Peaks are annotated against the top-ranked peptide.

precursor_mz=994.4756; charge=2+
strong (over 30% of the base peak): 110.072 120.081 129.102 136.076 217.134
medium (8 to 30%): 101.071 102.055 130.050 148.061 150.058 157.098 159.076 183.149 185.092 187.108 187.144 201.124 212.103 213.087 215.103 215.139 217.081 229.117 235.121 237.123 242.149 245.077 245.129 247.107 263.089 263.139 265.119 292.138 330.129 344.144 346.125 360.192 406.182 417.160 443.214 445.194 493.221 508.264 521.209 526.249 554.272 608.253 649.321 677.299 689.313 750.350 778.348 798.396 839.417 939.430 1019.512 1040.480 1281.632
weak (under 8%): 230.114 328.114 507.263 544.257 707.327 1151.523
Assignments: 263.139 is y2, 554.272 is y5, 939.430 is y9, 1040.480 is y10, 1281.632 is y12, 265.119 is b2, 608.253 is b5, 707.327 is b6, 245.129 is y2-H2O, 1151.523 is y11-NH3, 247.107 is b2-H2O, 360.192 is b3-H2O, 689.313 is b6-H2O, 237.123 is a2, 292.138 is int(PGH), 330.129 is int(DDV), 344.144 is int(LDD), 406.182 is int(NPGH), 443.214 is int(LDDV), 445.194 is int(TLDD), 101.071 is immonium Q, 110.072 is immonium H, 120.081 is immonium F, 136.076 is immonium Y
Rank 1: YTLDDVIQTGVDNPGHPF
Posterior probability: 90%
Other contenders: none found
Modifications: none; Molecular formula: C89H130N22O30; Mass error: +2.2 ppm; Matched intensity: 43%; From protein: creatine kinase (C7ASM1); Residues: 51-68; Stretches of unproven order: Y1-T2, L3-D5, I7-Q8, G10-N13, P14-H16, P17-F18

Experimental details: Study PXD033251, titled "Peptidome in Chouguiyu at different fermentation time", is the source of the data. Sample source (organism): Siniperca chuatsi. Experimental condition: material: fermented fish (Chouguiyu); treatment: spontaneous fermentation; time: 8 days fermentation; extract: peptide extract (0.01 M HCl, ethanol deproteinised). Protease digestion: not performed. Spectra were recorded on Q Exactive HF using HCD fragmentation.